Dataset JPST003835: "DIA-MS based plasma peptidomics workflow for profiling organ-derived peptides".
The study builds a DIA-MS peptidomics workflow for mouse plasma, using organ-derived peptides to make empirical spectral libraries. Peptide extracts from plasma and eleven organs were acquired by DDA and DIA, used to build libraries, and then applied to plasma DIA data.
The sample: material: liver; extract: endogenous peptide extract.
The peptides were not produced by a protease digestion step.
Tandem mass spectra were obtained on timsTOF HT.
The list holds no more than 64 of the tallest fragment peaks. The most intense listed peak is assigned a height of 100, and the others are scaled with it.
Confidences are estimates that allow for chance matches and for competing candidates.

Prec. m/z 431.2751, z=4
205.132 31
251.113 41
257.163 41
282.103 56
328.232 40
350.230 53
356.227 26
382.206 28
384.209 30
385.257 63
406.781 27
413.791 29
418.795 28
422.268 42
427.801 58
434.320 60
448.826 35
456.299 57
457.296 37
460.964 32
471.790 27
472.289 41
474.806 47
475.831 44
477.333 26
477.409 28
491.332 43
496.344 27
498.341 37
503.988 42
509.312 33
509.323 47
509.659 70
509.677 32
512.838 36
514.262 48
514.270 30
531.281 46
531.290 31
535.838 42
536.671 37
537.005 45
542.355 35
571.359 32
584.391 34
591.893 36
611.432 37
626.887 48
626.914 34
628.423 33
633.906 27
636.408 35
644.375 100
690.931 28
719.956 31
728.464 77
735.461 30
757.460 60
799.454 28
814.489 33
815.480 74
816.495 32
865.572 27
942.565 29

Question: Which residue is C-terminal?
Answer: Asparagine, i.e. N.

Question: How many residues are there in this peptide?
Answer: 16 residues.

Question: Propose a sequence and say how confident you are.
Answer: PVAGKKAKKGILERLN (99%)

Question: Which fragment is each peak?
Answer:
257.163  AGK internal
385.257  AGKK internal
471.790  y8++
474.806  b10-NH3++
509.323  y14+++
509.659  y14+++ M+1
514.262  y4-NH3+
531.290  y4+
535.838  y9++
542.355  y15+++
571.359  y10++
626.887  y11-NH3++
644.375  y5+
690.931  y12-NH3++
757.460  y6+
814.489  y7+
942.565  y8+